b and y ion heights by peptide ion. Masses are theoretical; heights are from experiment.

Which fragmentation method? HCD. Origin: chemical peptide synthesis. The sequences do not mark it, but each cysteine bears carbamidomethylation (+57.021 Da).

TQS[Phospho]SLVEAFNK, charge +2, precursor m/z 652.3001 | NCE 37
m_z: 608.304 int: 1000 annotation: y5
m_z: 479.261 int: 950 annotation: y4
m_z: 707.372 int: 950 annotation: y6
m_z: 261.156 int: 930 annotation: y2
m_z: 230.114 int: 880 annotation: b2
m_z: 408.224 int: 740 annotation: y3
m_z: 147.113 int: 340 annotation: y1
m_z: 907.488 int: 330 annotation: y8
m_z: 820.456 int: 230 annotation: y7
m_z: 397.112 int: 80 annotation: b3
m_z: 1074.487 int: 80 annotation: y9
m_z: 354.190 int: 40 annotation: y6(2+)

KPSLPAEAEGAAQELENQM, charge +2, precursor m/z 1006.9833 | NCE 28
m_z: 932.458 int: 1000 annotation: b18(2+)
m_z: 426.271 int: 920 annotation: b4
m_z: 923.483 int: 780 annotation: b9
m_z: 690.344 int: 720 annotation: b14(2+)
m_z: 392.160 int: 690 annotation: y3
m_z: 1122.579 int: 660 annotation: b12
m_z: 1051.542 int: 630 annotation: b11
m_z: 278.117 int: 570 annotation: y2
m_z: 723.404 int: 450 annotation: b7
m_z: 1250.638 int: 450 annotation: b13
m_z: 794.441 int: 350 annotation: b8
m_z: 634.286 int: 320 annotation: y5
m_z: 868.429 int: 290 annotation: b17(2+)
m_z: 1379.680 int: 290 annotation: b14
m_z: 226.155 int: 280 annotation: b2
m_z: 811.407 int: 240 annotation: b16(2+)
m_z: 746.886 int: 230 annotation: b15(2+)
m_z: 521.202 int: 220 annotation: y4
m_z: 594.361 int: 220 annotation: b6
m_z: 980.505 int: 210 annotation: b10
m_z: 625.822 int: 200 annotation: b13(2+)
m_z: 763.329 int: 140 annotation: y6
m_z: 891.388 int: 140 annotation: y7
m_z: 1492.764 int: 140 annotation: b15
m_z: 962.425 int: 130 annotation: y8
m_z: 561.793 int: 120 annotation: b12(2+)
m_z: 526.275 int: 90 annotation: b11(2+)
m_z: 1090.483 int: 90 annotation: y10
m_z: 313.187 int: 80 annotation: b3
m_z: 523.324 int: 40 annotation: b5
m_z: 1219.526 int: 40 annotation: y11
m_z: 150.058 int: 30 annotation: y1
m_z: 1290.563 int: 30 annotation: y12
m_z: 490.756 int: 20 annotation: b10(2+)

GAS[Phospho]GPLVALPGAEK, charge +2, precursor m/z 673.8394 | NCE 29
m_z: 685.388 int: 1000 annotation: y7
m_z: 501.267 int: 930 annotation: y5
m_z: 784.456 int: 410 annotation: y8
m_z: 614.351 int: 320 annotation: y6
m_z: 994.593 int: 270 annotation: y10
m_z: 897.540 int: 180 annotation: y9
m_z: 497.800 int: 170 annotation: y10(2+)
m_z: 1051.615 int: 100 annotation: y11
m_z: 147.113 int: 60 annotation: y1
m_z: 1218.613 int: 60 annotation: y12
m_z: 296.064 int: 50 annotation: b3
m_z: 276.155 int: 40 annotation: y2
m_z: 404.214 int: 40 annotation: y4
m_z: 129.066 int: 30 annotation: b2
m_z: 662.291 int: 30 annotation: b7
m_z: 347.193 int: 20 annotation: y3
m_z: 526.311 int: 20 annotation: y11(2+)
m_z: 846.412 int: 20 annotation: b9

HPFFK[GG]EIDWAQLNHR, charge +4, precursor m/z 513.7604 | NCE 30
m_z: 520.257 int: 1000 annotation: y8(2+)
m_z: 539.305 int: 660 annotation: y4
m_z: 667.363 int: 560 annotation: y5
m_z: 738.401 int: 520 annotation: y6
m_z: 235.119 int: 510 annotation: b2
m_z: 426.221 int: 510 annotation: y3
m_z: 576.799 int: 510 annotation: y9(2+)
m_z: 462.744 int: 500 annotation: y7(2+)
m_z: 641.320 int: 440 annotation: y10(2+)
m_z: 529.256 int: 270 annotation: b4
m_z: 369.704 int: 220 annotation: y6(2+)
m_z: 175.119 int: 200 annotation: y1
m_z: 312.178 int: 190 annotation: y2
m_z: 638.992 int: 140 annotation: y14(3+)
m_z: 382.187 int: 130 annotation: b3
m_z: 386.200 int: 110 annotation: b5(2+)
m_z: 450.722 int: 100 annotation: b6(2+)
m_z: 924.480 int: 100 annotation: y7
m_z: 1039.507 int: 100 annotation: y8
m_z: 900.436 int: 90 annotation: b6
m_z: 334.185 int: 70 annotation: y5(2+)
m_z: 693.336 int: 70 annotation: b10(2+)
m_z: 762.389 int: 70 annotation: y11(2+)
m_z: 270.156 int: 60 annotation: y4(2+)
m_z: 771.394 int: 50 annotation: b5
m_z: 213.614 int: 40 annotation: y3(2+)
m_z: 507.264 int: 40 annotation: b7(2+)
m_z: 564.777 int: 40 annotation: b8(2+)
m_z: 657.817 int: 40 annotation: b9(2+)
m_z: 606.641 int: 30 annotation: y13(3+)
m_z: 1128.547 int: 30 annotation: b8
m_z: 156.593 int: 20 annotation: y2(2+)
m_z: 508.595 int: 20 annotation: y11(3+)
m_z: 757.365 int: 20 annotation: b11(2+)
m_z: 835.924 int: 20 annotation: y12(2+)

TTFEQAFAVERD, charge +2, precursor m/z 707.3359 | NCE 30
m_z: 807.400 int: 1000 annotation: y7
m_z: 736.362 int: 960 annotation: y6
m_z: 935.458 int: 710 annotation: y8
m_z: 589.294 int: 680 annotation: y5
m_z: 1064.501 int: 520 annotation: y9
m_z: 1211.569 int: 420 annotation: y10
m_z: 203.103 int: 390 annotation: b2
m_z: 419.188 int: 370 annotation: y3
m_z: 518.257 int: 370 annotation: y4
m_z: 290.146 int: 180 annotation: y2
m_z: 479.214 int: 170 annotation: b4
m_z: 350.171 int: 90 annotation: b3
m_z: 678.309 int: 80 annotation: b6
m_z: 607.272 int: 50 annotation: b5
m_z: 468.233 int: 40 annotation: y8(2+)
m_z: 606.288 int: 30 annotation: y10(2+)
m_z: 825.378 int: 20 annotation: b7
m_z: 1312.617 int: 20 annotation: y11
m_z: 368.685 int: 10 annotation: y6(2+)

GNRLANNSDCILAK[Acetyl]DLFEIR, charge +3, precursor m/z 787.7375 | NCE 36
m_z: 1033.568 int: 1000 annotation: y8
m_z: 792.425 int: 780 annotation: y6
m_z: 942.439 int: 750 annotation: b9
m_z: 677.398 int: 740 annotation: y5
m_z: 1146.652 int: 670 annotation: y9
m_z: 288.203 int: 630 annotation: y2
m_z: 962.531 int: 580 annotation: y7
m_z: 175.119 int: 470 annotation: y1
m_z: 1102.469 int: 370 annotation: b10
m_z: 564.314 int: 320 annotation: y4
m_z: 417.246 int: 200 annotation: y3
m_z: 512.294 int: 180 annotation: b5
m_z: 626.337 int: 160 annotation: b6
m_z: 328.173 int: 140 annotation: b3
m_z: 740.380 int: 140 annotation: b7
m_z: 1215.553 int: 130 annotation: b11
m_z: 471.723 int: 90 annotation: b9(2+)
m_z: 827.412 int: 90 annotation: b8
m_z: 1259.736 int: 90 annotation: y10
m_z: 441.257 int: 80 annotation: b4
m_z: 1399.675 int: 80 annotation: b13
m_z: 1328.638 int: 70 annotation: b12
m_z: 481.769 int: 50 annotation: y7(2+)
m_z: 551.738 int: 40 annotation: b10(2+)
m_z: 370.694 int: 20 annotation: b7(2+)
m_z: 414.210 int: 20 annotation: b8(2+)
m_z: 1419.766 int: 20 annotation: y11
m_z: 811.416 int: 10 annotation: y13(2+)

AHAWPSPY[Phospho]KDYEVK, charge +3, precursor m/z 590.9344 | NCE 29
m_z: 561.249 int: 1000 annotation: y8(2+)
m_z: 209.103 int: 960 annotation: b2
m_z: 653.292 int: 840 annotation: y10(2+)
m_z: 280.140 int: 560 annotation: b3
m_z: 246.181 int: 370 annotation: y2
m_z: 466.220 int: 330 annotation: b4
m_z: 781.850 int: 310 annotation: y12(2+)
m_z: 147.113 int: 260 annotation: y1
m_z: 746.331 int: 200 annotation: y11(2+)
m_z: 1121.491 int: 180 annotation: y8
m_z: 538.287 int: 150 annotation: y4
m_z: 650.305 int: 150 annotation: b6
m_z: 604.765 int: 120 annotation: y9(2+)
m_z: 781.409 int: 80 annotation: y6
m_z: 617.258 int: 70 annotation: b10(2+)
m_z: 1305.576 int: 70 annotation: y10
m_z: 763.311 int: 60 annotation: b12(2+)
m_z: 1024.439 int: 50 annotation: y7
m_z: 1208.523 int: 50 annotation: y9
m_z: 282.140 int: 30 annotation: b5(2+)
m_z: 325.656 int: 30 annotation: b6(2+)
m_z: 375.224 int: 30 annotation: y3
m_z: 563.273 int: 30 annotation: b5
m_z: 698.790 int: 30 annotation: b11(2+)
m_z: 990.387 int: 30 annotation: b8
m_z: 391.208 int: 20 annotation: y6(2+)
m_z: 812.845 int: 20 annotation: b13(2+)
m_z: 850.379 int: 10 annotation: y13(2+)

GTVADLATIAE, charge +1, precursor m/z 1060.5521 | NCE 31
m_z: 557.293 int: 1000 annotation: b6
m_z: 444.209 int: 951 annotation: b5
m_z: 628.330 int: 688 annotation: b7
m_z: 329.182 int: 656 annotation: b4
m_z: 729.378 int: 574 annotation: b8
m_z: 219.098 int: 262 annotation: y2
m_z: 258.145 int: 213 annotation: b3
m_z: 332.182 int: 115 annotation: y3

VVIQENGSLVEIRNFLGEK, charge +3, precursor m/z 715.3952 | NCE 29
m_z: 973.521 int: 1000 annotation: y17(2+)
m_z: 852.949 int: 930 annotation: y15(2+)
m_z: 916.979 int: 780 annotation: y16(2+)
m_z: 199.144 int: 610 annotation: b2
m_z: 788.428 int: 410 annotation: y14(2+)
m_z: 731.407 int: 180 annotation: y13(2+)
m_z: 147.113 int: 90 annotation: y1
m_z: 312.228 int: 90 annotation: b3
m_z: 659.380 int: 70 annotation: y11(2+)
m_z: 1023.055 int: 70 annotation: y18(2+)
m_z: 333.177 int: 60 annotation: y3
m_z: 488.782 int: 50 annotation: y8(2+)
m_z: 440.287 int: 40 annotation: b4
m_z: 553.304 int: 40 annotation: y9(2+)
m_z: 602.838 int: 40 annotation: y10(2+)
m_z: 702.896 int: 40 annotation: y12(2+)
m_z: 906.504 int: 40 annotation: b16(2+)
m_z: 1105.600 int: 40 annotation: y9
m_z: 976.557 int: 30 annotation: y8
m_z: 1204.668 int: 30 annotation: y10
m_z: 276.155 int: 20 annotation: y2
m_z: 446.261 int: 20 annotation: y4
m_z: 863.473 int: 20 annotation: y7
m_z: 1317.753 int: 20 annotation: y11
m_z: 569.329 int: 10 annotation: b5

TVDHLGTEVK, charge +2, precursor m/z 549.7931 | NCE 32
m_z: 449.735 int: 1000 annotation: y8(2+)
m_z: 898.463 int: 870 annotation: y8
m_z: 246.181 int: 690 annotation: y2
m_z: 147.113 int: 600 annotation: y1
m_z: 533.293 int: 600 annotation: y5
m_z: 853.405 int: 520 annotation: b8
m_z: 646.377 int: 500 annotation: y6
m_z: 392.222 int: 380 annotation: y7(2+)
m_z: 783.436 int: 330 annotation: y7
m_z: 453.209 int: 320 annotation: b4
m_z: 201.123 int: 310 annotation: b2
m_z: 566.293 int: 280 annotation: b5
m_z: 499.269 int: 210 annotation: y9(2+)
m_z: 952.473 int: 180 annotation: b9
m_z: 724.362 int: 120 annotation: b7
m_z: 316.150 int: 90 annotation: b3
m_z: 623.315 int: 80 annotation: b6
m_z: 476.271 int: 60 annotation: y4
m_z: 375.224 int: 30 annotation: y3
m_z: 427.206 int: 30 annotation: b8(2+)
m_z: 997.531 int: 20 annotation: y9

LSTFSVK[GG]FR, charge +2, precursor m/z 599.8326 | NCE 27
m_z: 750.426 int: 1000 annotation: y5
m_z: 897.494 int: 520 annotation: y6
m_z: 998.542 int: 420 annotation: y7
m_z: 564.325 int: 380 annotation: y3
m_z: 663.394 int: 330 annotation: y4
m_z: 1085.574 int: 250 annotation: y8
m_z: 201.123 int: 190 annotation: b2
m_z: 499.775 int: 190 annotation: y7(2+)
m_z: 175.119 int: 180 annotation: y1
m_z: 543.291 int: 170 annotation: y8(2+)
m_z: 322.187 int: 160 annotation: y2
m_z: 449.239 int: 160 annotation: b4
m_z: 302.171 int: 60 annotation: b3

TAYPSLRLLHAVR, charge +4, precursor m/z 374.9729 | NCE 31
m_z: 581.364 int: 1000 annotation: y10(2+)
m_z: 532.838 int: 560 annotation: y9(2+)
m_z: 387.912 int: 470 annotation: y10(3+)
m_z: 175.119 int: 140 annotation: y1
m_z: 345.224 int: 130 annotation: y3
m_z: 489.322 int: 90 annotation: y8(2+)
m_z: 173.092 int: 80 annotation: b2
m_z: 482.283 int: 80 annotation: y4
m_z: 241.645 int: 50 annotation: y4(2+)
m_z: 708.452 int: 40 annotation: y6
m_z: 274.187 int: 30 annotation: y2
m_z: 595.367 int: 30 annotation: y5
m_z: 432.780 int: 20 annotation: y7(2+)
m_z: 442.266 int: 20 annotation: y11(3+)
m_z: 355.561 int: 10 annotation: y9(3+)
m_z: 662.896 int: 10 annotation: y11(2+)